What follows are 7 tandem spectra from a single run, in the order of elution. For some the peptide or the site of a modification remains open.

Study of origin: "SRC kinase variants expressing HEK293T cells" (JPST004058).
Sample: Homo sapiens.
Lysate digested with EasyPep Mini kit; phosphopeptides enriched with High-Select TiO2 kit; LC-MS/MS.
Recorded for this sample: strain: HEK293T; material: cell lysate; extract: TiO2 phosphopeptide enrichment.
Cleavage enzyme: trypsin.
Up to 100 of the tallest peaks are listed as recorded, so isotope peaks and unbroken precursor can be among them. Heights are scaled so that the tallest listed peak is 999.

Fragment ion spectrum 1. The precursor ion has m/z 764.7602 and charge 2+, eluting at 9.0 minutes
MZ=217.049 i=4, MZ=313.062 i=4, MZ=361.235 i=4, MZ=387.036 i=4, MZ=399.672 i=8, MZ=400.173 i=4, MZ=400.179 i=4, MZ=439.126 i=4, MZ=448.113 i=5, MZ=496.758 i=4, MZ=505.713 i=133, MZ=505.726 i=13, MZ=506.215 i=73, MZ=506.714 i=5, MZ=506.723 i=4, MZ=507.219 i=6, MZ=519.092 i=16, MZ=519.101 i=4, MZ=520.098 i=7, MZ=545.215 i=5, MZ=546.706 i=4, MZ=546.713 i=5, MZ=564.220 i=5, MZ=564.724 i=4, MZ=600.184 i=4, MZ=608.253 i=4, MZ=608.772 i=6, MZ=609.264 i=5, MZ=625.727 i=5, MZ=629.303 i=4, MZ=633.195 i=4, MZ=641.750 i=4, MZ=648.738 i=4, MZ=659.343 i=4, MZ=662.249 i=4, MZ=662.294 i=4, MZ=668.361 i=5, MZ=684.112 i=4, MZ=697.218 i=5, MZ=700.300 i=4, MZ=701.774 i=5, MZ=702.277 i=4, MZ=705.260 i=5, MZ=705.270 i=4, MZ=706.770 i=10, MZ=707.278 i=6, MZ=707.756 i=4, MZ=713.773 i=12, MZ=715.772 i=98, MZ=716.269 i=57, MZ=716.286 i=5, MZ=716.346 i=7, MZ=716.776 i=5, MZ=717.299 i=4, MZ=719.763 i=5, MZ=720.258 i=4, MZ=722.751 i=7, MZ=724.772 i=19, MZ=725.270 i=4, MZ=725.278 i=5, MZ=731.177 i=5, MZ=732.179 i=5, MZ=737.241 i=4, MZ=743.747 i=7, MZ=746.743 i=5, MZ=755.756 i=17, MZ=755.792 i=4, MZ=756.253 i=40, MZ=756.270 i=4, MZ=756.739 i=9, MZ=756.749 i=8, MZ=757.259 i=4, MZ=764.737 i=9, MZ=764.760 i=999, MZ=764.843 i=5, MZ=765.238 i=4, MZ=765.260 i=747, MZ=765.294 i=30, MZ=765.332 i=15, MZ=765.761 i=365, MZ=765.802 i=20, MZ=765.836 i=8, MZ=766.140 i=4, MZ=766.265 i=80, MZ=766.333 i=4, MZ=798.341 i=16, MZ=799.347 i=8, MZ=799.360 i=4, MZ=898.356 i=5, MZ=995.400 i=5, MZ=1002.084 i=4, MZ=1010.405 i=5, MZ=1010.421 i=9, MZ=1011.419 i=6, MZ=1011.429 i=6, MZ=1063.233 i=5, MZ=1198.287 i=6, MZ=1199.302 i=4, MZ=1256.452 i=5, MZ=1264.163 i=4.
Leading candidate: Y[Phospho]C[Carbamidomethyl]DPDSY[Phospho]HRR
Certainty: near certain
Close rivals: none in contention
Modifications: phosphorylation on Y1, carbamidomethylation on C2 and phosphorylation on Y7
Bonds covered: 3 of 9
Order taken from the database: Y1-D3, P4-D5, S6-H8
Annotation: 764.76 [parent++] | 765.26 [parent++ isotope] | 765.76 [parent++ 2nd isotope] | 505.71 [y7++] | 715.77 [parent-H3PO4++] | 506.22 [y7++ isotope] | 716.27 [parent-H3PO4++ isotope] | 756.25 [parent-NH3++] | 755.76 [parent-H2O++] | 519.09 [b3] | 798.34 [y5] | 1010.42 [y7] | 399.67 [y5++] | 756.75 [parent-NH3++ isotope] | 799.35 [y5 isotope] | 520.10 [b3 isotope] | 1011.42 [y7 isotope] | 1011.43 [y7 isotope] | 1198.29 [b8] | 716.78 [parent-H3PO4++ 2nd isotope] | 731.18 [b5] | 732.18 [b5 isotope] | 506.71 [y7++ 2nd isotope] | 400.17 [y5++ isotope]

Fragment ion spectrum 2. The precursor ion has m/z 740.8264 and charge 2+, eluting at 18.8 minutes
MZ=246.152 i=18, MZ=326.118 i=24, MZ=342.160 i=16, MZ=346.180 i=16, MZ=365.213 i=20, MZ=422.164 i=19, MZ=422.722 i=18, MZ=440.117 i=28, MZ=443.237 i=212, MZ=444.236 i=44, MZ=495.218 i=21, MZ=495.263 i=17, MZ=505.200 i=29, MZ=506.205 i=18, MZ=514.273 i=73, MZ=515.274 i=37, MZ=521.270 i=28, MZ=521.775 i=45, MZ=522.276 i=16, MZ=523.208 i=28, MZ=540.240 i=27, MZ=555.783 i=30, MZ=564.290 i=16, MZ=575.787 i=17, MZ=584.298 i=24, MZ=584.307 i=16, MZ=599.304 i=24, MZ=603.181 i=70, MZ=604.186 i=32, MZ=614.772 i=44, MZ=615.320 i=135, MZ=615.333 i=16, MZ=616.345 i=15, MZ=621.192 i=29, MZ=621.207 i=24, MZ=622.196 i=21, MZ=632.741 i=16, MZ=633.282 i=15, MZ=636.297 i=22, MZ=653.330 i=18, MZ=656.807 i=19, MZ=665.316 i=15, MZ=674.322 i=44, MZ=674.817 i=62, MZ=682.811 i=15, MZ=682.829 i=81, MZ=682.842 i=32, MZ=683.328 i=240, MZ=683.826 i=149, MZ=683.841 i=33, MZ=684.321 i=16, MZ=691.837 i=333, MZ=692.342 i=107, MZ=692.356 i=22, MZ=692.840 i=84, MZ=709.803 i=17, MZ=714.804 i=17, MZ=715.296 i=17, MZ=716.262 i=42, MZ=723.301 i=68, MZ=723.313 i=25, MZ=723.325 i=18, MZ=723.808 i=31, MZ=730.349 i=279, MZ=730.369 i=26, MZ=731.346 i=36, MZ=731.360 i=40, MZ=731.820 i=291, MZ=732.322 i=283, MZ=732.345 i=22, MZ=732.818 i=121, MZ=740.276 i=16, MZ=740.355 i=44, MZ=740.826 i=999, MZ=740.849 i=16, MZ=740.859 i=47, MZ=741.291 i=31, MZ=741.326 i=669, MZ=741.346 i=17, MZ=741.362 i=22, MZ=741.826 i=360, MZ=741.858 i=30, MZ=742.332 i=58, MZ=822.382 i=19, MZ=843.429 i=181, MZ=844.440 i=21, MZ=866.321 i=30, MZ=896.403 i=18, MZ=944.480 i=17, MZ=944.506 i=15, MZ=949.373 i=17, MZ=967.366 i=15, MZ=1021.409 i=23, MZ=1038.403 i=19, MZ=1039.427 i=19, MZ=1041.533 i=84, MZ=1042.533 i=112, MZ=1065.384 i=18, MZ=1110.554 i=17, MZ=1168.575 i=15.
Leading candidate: QSGS[Phospho]PTLDTAPNGR
Certainty: near certain
Close rivals: none in contention
Modifications: phosphorylation on S4
Bonds covered: 9 of 13
Order taken from the database: Q1-S2, G3-S4, N12-R14
Annotation: 740.83 [parent++] | 691.84 [parent-H3PO4++] | 731.82 [parent-H2O++] | 732.32 [parent-H2O++ isotope] | 730.35 [y7] | 443.24 [y4] | 843.43 [y8] | 615.32 [y6] | 732.82 [parent-H2O++ 2nd isotope] | 692.34 [parent-H3PO4++ isotope] | 1041.53 [y10] | 692.84 [parent-H3PO4++ 2nd isotope] | 514.27 [y5] | 515.27 [y5 isotope] | 731.35 [y7 isotope] | 866.32 [b8] | 555.78 [y11-H3PO4++] | 621.19 [b6-NH3] | 440.12 [b4] | 521.27 [y10++] | 540.24 [b6-H3PO4] | 599.30 [PTLDTA internal] | 584.30 [y12-H3PO4++] | 622.20 [b6-NH3 isotope] | 844.44 [y8 isotope] | 1038.40 [b10] | 653.33 [b7-H3PO4] | 1110.55 [y11-H3PO4] | 949.37 [b9-H2O] | 944.48 [y9] | 346.18 [y3] | 967.37 [b9] | 633.28 [y12++]

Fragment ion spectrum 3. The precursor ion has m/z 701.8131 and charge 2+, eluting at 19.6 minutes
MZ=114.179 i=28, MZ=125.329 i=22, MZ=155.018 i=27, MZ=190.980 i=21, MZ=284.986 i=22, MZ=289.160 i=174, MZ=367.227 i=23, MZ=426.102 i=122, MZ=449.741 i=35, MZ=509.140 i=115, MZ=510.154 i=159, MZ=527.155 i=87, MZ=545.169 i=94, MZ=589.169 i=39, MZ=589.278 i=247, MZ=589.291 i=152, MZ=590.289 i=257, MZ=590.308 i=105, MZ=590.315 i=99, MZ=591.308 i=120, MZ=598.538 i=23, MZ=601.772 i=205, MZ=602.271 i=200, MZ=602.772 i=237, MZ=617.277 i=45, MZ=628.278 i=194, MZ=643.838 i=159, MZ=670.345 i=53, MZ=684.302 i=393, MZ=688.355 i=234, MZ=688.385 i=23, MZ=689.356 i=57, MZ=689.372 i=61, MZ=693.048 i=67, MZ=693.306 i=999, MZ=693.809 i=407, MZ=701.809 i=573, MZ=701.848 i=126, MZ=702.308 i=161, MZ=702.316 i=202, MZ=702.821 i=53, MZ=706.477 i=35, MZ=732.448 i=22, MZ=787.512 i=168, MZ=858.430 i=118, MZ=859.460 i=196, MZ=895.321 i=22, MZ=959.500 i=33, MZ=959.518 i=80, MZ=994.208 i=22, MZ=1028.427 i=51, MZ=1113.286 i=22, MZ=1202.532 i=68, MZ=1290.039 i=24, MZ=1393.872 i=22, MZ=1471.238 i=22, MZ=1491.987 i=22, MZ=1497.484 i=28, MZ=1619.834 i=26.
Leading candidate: EAY[Phospho]TAVVYHNR
Certainty: near certain
Close rivals: none in contention
Modifications: phosphorylation on Y3
Bonds covered: 6 of 10
Order taken from the database: E1-A2, A5-V6, Y8-H9, N10-R11
Annotation: 693.31 [parent-NH3++] | 701.81 [parent++] | 693.81 [parent-NH3++ isotope] | 589.28 [y4] | 602.77 [y9++ 2nd isotope] | 688.36 [y5] | 601.77 [y9++] | 702.32 [parent++ isotope] | 602.27 [y9++ isotope] | 628.28 [y10-H2O++] | 289.16 [y2] | 702.31 [parent++ isotope] | 426.10 [b3-H2O] | 545.17 [b4] | 527.16 [b4-H2O] | 1202.53 [y9] | 689.36 [y5 isotope] | 702.82 [parent++ 2nd isotope] | 959.50 [y8]

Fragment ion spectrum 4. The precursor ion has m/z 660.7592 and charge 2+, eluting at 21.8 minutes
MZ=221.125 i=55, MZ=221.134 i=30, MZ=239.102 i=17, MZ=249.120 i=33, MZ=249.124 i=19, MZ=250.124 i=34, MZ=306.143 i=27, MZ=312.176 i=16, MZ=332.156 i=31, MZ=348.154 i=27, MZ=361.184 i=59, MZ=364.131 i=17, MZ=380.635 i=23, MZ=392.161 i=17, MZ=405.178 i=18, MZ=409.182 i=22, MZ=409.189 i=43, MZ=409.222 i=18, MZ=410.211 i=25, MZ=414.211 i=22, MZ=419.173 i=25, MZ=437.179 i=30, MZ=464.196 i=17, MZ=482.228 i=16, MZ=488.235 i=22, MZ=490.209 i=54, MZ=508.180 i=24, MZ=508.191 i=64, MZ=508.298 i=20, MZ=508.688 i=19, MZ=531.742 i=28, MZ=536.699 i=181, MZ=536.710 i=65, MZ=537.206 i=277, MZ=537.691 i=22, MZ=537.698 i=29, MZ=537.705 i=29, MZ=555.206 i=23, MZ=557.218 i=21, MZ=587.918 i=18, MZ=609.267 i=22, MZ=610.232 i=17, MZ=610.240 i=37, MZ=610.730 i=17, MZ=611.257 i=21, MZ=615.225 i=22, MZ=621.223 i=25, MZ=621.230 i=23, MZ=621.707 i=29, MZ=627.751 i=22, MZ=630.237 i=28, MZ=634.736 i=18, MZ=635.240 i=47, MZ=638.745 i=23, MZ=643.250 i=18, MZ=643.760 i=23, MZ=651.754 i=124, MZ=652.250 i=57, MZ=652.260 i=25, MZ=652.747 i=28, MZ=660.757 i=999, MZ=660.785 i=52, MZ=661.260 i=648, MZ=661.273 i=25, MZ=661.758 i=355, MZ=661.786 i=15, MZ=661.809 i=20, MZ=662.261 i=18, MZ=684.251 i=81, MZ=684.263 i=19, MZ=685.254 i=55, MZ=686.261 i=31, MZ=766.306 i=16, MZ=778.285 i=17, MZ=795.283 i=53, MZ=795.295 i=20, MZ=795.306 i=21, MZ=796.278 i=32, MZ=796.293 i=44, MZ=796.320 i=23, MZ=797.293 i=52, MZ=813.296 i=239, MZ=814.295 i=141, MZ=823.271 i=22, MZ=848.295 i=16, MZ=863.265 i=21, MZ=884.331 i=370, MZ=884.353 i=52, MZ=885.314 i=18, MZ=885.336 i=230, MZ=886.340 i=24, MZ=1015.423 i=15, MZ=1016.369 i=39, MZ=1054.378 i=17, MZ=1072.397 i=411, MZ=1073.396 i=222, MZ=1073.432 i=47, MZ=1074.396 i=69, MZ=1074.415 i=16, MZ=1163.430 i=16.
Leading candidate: TFGMAEEY[Phospho]HR
Certainty: near certain
Close rivals: none in contention
Modifications: phosphorylation on Y8
Bonds covered: 8 of 9
Order taken from the database: H9-R10
Annotation: 660.76 [parent++] | 661.26 [parent++ isotope] | 1072.40 [y8] | 884.33 [y6] | 661.76 [parent++ 2nd isotope] | 813.30 [y5] | 885.34 [y6 isotope] | 1073.40 [y8 isotope] | 536.70 [y8++] | 814.30 [y5 isotope] | 651.75 [parent-H2O++] | 684.25 [y4] | 1074.40 [y8 2nd isotope] | 508.19 [y7++] | 652.25 [parent-H2O++ isotope] | 221.13 [a2] | 685.25 [y4 isotope] | 490.21 [b5-H2O] | 795.28 [y5-H2O] | 409.19 [a4] | 686.26 [y4 2nd isotope] | 437.18 [b4] | 652.75 [parent-H2O++ 2nd isotope] | 306.14 [b3] | 652.26 [parent-H2O++ isotope] | 419.17 [b4-H2O] | 886.34 [y6 2nd isotope] | 555.21 [y3] | 508.69 [y7++ isotope] | 249.12 [b2] | 662.26 [parent++ 3rd isotope] | 1054.38 [y8-H2O] | 610.23 [y9++] | 610.73 [y9++ isotope] | 312.18 [y2] | 766.31 [b7]

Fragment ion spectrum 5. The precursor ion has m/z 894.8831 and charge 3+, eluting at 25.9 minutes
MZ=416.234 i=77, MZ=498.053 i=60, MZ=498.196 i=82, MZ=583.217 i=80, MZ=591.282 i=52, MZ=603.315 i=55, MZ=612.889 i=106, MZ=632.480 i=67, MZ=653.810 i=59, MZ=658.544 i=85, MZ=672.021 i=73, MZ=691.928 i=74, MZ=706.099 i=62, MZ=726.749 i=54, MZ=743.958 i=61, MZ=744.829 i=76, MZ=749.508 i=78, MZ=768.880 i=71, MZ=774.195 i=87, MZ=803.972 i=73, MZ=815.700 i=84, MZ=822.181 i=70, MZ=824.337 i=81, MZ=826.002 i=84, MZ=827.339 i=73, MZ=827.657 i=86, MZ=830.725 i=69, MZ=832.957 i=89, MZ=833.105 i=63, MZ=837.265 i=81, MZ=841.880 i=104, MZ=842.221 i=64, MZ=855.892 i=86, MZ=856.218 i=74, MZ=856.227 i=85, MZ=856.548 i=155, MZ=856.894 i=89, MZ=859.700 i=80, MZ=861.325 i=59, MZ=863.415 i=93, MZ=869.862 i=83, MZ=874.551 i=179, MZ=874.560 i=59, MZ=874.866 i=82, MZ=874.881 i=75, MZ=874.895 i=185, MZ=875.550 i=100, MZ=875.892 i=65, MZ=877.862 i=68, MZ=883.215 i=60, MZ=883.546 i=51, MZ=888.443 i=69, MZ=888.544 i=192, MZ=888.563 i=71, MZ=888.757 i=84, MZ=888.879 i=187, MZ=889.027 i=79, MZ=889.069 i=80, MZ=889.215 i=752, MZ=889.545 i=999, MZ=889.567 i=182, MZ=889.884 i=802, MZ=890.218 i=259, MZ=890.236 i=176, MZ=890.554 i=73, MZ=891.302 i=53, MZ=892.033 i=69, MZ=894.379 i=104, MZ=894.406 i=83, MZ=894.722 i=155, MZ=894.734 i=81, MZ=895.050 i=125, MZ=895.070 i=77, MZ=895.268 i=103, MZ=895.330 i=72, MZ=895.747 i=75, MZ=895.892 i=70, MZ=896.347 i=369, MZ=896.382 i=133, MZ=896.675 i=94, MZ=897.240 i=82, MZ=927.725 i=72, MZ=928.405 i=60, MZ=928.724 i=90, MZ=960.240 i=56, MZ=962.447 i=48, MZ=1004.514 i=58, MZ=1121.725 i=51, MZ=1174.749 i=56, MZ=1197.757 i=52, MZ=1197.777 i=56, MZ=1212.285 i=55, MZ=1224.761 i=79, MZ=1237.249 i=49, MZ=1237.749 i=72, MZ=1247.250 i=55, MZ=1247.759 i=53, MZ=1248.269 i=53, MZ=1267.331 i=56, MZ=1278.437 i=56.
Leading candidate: NIAKLGKVSLISTGLTTLILGIVMAR
Certainty: toss-up
Close rivals: none in contention
Annotation: 889.55 [parent-NH3+++ isotope] | 889.88 [parent-NH3+++ 2nd isotope] | 889.22 [parent-NH3+++] | 890.22 [parent-NH3+++ 3rd isotope] | 612.89 [b12++] | 1224.76 [b12] | 691.93 [b14++]

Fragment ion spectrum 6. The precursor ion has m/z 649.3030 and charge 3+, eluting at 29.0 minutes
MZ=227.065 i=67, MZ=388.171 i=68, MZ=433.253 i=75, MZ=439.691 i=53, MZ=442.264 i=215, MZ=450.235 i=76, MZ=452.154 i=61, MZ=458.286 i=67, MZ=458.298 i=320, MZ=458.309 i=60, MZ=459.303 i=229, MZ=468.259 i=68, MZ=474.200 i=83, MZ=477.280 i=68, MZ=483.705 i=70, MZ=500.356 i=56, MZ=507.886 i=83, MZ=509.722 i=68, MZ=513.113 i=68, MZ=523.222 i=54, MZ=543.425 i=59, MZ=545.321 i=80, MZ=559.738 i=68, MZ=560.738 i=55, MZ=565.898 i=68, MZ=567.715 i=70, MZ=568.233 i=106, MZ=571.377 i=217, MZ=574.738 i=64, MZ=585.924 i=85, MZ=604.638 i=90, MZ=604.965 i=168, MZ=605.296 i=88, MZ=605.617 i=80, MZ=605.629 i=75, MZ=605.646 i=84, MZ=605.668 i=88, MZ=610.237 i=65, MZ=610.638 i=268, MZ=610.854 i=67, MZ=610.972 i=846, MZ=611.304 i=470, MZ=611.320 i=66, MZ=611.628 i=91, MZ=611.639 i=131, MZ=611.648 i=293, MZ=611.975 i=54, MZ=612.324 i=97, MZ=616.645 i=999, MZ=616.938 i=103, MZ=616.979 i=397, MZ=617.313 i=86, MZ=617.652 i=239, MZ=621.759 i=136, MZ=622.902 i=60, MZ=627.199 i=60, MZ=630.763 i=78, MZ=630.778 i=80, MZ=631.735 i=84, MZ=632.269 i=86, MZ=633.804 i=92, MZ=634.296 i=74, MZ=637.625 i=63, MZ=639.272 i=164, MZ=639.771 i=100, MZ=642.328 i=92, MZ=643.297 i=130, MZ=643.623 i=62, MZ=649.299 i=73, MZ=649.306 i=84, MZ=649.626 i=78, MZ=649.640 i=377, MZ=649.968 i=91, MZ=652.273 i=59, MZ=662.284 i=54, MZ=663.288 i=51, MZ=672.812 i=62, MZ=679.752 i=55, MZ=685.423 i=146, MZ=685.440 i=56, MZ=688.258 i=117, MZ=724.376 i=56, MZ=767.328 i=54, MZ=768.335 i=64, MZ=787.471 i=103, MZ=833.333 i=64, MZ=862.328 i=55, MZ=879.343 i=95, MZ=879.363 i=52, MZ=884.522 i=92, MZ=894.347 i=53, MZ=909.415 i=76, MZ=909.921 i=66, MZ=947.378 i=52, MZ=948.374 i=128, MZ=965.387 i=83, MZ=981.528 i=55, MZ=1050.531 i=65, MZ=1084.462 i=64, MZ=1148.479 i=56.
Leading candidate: QEGHLDSES[Phospho]PTNIPLTK
Certainty: near certain
Close rivals: none in contention
Modifications: phosphorylation on S9
Bonds covered: 8 of 16
Order taken from the database: E2-D6, P10-T11, P14-K17
Annotation: 616.65 [parent-H3PO4+++] | 616.98 [parent-H3PO4+++ isotope] | 458.30 [y4] | 571.38 [y5] | 442.26 [y8++] | 639.27 [b12-H3PO4++] | 685.42 [y6] | 643.30 [parent-H2O+++] | 688.26 [b12++] | 639.77 [b12-H3PO4++ isotope] | 879.34 [b8-NH3] | 633.80 [y11++] | 642.33 [y12-H3PO4++] | 617.31 [parent-H3PO4+++ 2nd isotope] | 965.39 [b9-H3PO4] | 909.42 [y16++] | 433.25 [y8-H2O++] | 649.30 [parent+++] | 909.92 [y16++ isotope] | 1050.53 [y9] | 643.62 [parent-NH3+++] | 679.75 [b12-NH3++] | 767.33 [b7] | 662.28 [b6-H2O] | 439.69 [b8-H2O++]

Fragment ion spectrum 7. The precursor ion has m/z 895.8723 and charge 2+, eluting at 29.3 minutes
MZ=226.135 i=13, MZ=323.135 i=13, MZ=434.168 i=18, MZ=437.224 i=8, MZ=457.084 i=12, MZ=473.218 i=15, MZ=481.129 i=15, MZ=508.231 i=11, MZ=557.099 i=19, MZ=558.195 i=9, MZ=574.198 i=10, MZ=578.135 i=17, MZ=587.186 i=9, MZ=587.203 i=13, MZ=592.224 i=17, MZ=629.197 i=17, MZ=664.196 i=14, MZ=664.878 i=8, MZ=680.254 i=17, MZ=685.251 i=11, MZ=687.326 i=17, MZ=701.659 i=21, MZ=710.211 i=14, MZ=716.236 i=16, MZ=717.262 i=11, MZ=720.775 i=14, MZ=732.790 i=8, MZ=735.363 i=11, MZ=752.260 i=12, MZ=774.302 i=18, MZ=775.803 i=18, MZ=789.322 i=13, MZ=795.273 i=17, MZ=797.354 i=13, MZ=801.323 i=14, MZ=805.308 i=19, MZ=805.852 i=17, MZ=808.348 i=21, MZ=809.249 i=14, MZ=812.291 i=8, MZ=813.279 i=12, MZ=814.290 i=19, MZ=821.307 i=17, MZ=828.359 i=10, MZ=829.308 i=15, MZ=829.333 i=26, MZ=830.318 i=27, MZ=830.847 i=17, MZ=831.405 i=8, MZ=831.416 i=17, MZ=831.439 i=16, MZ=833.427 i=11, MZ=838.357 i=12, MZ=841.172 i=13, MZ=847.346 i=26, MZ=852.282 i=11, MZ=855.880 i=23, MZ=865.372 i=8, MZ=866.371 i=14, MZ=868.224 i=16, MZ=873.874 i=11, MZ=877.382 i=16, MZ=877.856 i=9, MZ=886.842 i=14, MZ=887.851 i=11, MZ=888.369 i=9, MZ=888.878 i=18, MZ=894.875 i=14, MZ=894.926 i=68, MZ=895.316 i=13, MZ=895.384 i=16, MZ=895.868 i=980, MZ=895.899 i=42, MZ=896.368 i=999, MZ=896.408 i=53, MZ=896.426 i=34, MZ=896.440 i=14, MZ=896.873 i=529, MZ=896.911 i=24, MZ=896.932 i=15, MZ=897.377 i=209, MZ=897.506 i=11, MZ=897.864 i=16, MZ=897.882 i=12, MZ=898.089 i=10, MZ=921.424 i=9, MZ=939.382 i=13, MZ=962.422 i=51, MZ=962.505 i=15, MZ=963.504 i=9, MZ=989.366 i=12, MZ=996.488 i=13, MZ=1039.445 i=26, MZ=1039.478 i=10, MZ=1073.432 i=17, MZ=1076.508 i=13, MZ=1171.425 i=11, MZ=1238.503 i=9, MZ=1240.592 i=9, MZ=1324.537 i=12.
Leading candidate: DKNDY[Phospho]LPLY[Phospho]SSSTK
Certainty: near certain
Close rivals: none in contention
Modifications: phosphorylation on Y5 and phosphorylation on Y9
Bonds covered: 7 of 13
Order taken from the database: N3-Y5, Y9-S10, S11-K14
Annotation: 896.37 [parent++ isotope] | 895.87 [parent++] | 962.42 [y8] | 847.35 [y7-H2O] | 829.33 [y13-H2O++] | 1039.45 [b8] | 814.29 [b13-NH3++] | 774.30 [y12++] | 716.24 [b5] | 829.31 [b6] | 886.84 [parent-H2O++] | 838.36 [y13++] | 685.25 [b10++] | 812.29 [b6-NH3] | 865.37 [y7]